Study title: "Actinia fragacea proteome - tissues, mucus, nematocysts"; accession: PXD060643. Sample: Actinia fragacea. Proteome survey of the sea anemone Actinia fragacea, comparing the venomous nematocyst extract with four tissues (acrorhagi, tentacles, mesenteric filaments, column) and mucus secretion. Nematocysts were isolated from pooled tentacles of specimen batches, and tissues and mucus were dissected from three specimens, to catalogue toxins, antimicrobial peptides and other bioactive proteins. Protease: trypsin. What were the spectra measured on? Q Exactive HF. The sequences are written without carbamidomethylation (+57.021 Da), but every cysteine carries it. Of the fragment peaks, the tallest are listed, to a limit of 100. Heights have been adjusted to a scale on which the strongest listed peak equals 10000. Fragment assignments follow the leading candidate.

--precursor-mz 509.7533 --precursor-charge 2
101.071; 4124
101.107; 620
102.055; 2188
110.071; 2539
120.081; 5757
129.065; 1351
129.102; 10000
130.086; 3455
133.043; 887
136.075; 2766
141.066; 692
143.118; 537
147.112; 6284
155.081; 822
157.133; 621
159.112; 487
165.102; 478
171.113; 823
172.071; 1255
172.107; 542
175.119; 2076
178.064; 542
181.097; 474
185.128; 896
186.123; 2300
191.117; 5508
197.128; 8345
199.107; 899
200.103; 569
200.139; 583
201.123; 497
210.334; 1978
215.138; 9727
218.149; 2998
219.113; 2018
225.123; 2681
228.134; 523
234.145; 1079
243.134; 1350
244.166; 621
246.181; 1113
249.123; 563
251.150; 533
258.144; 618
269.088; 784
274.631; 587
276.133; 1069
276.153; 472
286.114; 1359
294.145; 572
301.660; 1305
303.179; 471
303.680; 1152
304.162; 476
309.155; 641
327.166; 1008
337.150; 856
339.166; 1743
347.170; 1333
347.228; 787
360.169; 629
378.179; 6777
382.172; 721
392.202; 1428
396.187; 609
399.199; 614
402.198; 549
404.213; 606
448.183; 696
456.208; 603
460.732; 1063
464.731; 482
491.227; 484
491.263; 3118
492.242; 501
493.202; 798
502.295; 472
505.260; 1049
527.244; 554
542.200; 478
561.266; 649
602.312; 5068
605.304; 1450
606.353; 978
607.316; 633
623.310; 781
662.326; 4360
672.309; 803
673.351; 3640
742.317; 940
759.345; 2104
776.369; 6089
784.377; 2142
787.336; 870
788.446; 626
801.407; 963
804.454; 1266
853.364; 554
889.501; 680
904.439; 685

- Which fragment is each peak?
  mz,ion
147.112,y1 +K
218.149,y2 +A
378.179,y3 +C
491.263,y4 +I
605.304,y5 +N
662.326,y6 +G
776.369,y7 +N
243.134,b2 +EL
129.102,y1-H2O
130.086,y1-NH3
200.139,y2-H2O
201.123,y2-NH3
360.169,y3-H2O
759.345,y7-NH3
225.123,b2-H2O
339.166,b3-H2O
396.187,b4-H2O
623.310,b6-H2O
102.055,a1
215.138,a2
286.114,internal-NGN
399.199,internal-LNGN
101.107,K immonium
133.043,C(cam) immonium

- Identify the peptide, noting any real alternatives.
  ELNGNICAK
ID confidence: firm, 99%